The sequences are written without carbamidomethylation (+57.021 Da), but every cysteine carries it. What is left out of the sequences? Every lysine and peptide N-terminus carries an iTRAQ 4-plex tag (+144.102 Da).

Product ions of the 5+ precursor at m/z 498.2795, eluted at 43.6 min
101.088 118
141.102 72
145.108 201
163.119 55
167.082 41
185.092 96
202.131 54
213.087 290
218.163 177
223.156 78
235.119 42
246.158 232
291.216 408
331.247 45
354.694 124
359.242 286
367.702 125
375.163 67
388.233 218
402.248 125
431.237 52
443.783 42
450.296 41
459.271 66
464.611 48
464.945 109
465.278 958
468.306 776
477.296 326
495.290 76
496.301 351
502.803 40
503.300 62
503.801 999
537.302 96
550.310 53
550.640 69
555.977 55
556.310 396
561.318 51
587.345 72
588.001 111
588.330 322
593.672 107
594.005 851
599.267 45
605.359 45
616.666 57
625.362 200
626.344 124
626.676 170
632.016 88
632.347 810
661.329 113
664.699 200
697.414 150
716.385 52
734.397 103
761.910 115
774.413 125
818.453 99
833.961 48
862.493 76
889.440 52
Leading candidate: TLHPDLGTDKDKEQWK [99%]
Precursor error: -0.2 ppm
Share of listed intensity explained: 78%
Source protein: L-lactate dehydrogenase A chain (LDHA, P00338)
Location: 213-228
Taxon: Homo sapiens
Interpreted peaks:
* 291.216 = y(1)
* 477.296 = y(2)
* 605.359 = y(3)
* 734.397 = y(4)
* 367.702 = y(4)²⁺
* 503.801 = y(5)²⁺
* 561.318 = y(6)²⁺
* 697.414 = y(7)²⁺
* 465.278 = y(7)³⁺
* 537.302 = y(9)³⁺
* 833.961 = y(10)²⁺
* 556.310 = y(10)³⁺
* 594.005 = y(11)³⁺
* 632.347 = y(12)³⁺
* 664.699 = y(13)³⁺
* 246.158 = b(1)
* 359.242 = b(2)
* 496.301 = b(3)
* 354.694 = b(5)²⁺
* 587.345 = y(3)-H2O
* 588.330 = y(3)-NH3
* 716.385 = y(4)-H2O
* 495.290 = y(5)-NH3²⁺
* 218.163 = a(1)
* 331.247 = a(2)
* 468.306 = a(3)
* 185.092 = int. PD-CO
* 213.087 = int. PD
* 235.119 = int. HP
* 388.233 = int. DK
* 402.248 = int. KE
* 599.267 = int. PDLGTD
* 145.108 = intact tag

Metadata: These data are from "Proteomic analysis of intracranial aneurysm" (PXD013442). Sampled organism(s): Homo sapiens. Conditions of this sample: material: brain vessel tissue; groups in itraq mix: control and three intracranial aneurysm subgroups (pooled). Protein digestion was performed with trypsin. Fragmentation was carried out by HCD, with LTQ Orbitrap as the instrument.